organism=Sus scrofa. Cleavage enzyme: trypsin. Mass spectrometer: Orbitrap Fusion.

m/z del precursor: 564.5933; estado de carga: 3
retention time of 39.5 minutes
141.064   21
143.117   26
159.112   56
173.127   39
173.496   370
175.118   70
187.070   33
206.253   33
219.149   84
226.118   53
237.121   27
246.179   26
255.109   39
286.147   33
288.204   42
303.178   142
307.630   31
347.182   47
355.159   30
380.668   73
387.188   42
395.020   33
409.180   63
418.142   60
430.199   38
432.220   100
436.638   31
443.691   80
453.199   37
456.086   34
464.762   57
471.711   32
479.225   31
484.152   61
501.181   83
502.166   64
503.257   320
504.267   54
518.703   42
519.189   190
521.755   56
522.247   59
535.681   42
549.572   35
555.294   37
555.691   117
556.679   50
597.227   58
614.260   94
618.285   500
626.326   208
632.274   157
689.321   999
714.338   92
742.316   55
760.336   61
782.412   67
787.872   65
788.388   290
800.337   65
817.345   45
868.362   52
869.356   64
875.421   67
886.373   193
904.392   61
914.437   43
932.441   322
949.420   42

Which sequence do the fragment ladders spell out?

Since the precursor at m/z 564.5933 has charge 3+, its neutral mass is 1690.758 Da.

From a start of water plus a proton (19.018), the y ions read from the C-terminal end:
y1 175.118: +156.100 = R
y2 303.178: +128.060 = Q
y3 432.220: +129.042 = E
y4 503.257: +71.037 = A
y5 618.285: +115.028 = D
y6 689.321: +71.036 = A
y7 788.388: +99.067 = V
y8 875.421: +87.033 = S
y9 932.441: +57.020 = G
From the end of the y ladder to the whole peptide (MH+): 759.32 = an open gap

The b-ion series, read from the N-terminus, with a start of 1.007 (one proton):
b ion 418.142: +417.135 = an open gap
b ion 519.189: +101.047 = T
b ion 632.274: +113.085 = L/I
b ion 760.336: +128.062 = Q
b ion 817.345: +57.009 = G
b ion 904.392: +87.047 = S

From these steps alone: [gap 417.135]TLQGSVADAEQR. L stands for leucine or isoleucine, which have the same mass.

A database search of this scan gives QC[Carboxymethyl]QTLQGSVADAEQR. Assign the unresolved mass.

417.135 = QC[Carboxymethyl]Q (calculated 417.132)
Total: 1690.758 Da calculated, 1690.758 Da from the precursor.

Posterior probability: 99%
Explained peaks: 175.118 is y1, 187.070 is int AD, 286.147 is y2-NH3, 303.178 is y2, 418.142 is b3, 432.220 is y3, 501.181 is b4-H2O, 502.166 is b4-NH3, 503.257 is y4, 519.189 is b4, 521.755 is y10-H2O 2+, 522.247 is y10-NH3 2+, 614.260 is b5-H2O, 618.285 is y5, 632.274 is b5, 689.321 is y6, 742.316 is b6-H2O, 760.336 is b6, 788.388 is y7, 800.337 is b7-NH3, 817.345 is b7, 875.421 is y8, 886.373 is b8-H2O, 904.392 is b8, 914.437 is y9-H2O, 932.441 is y9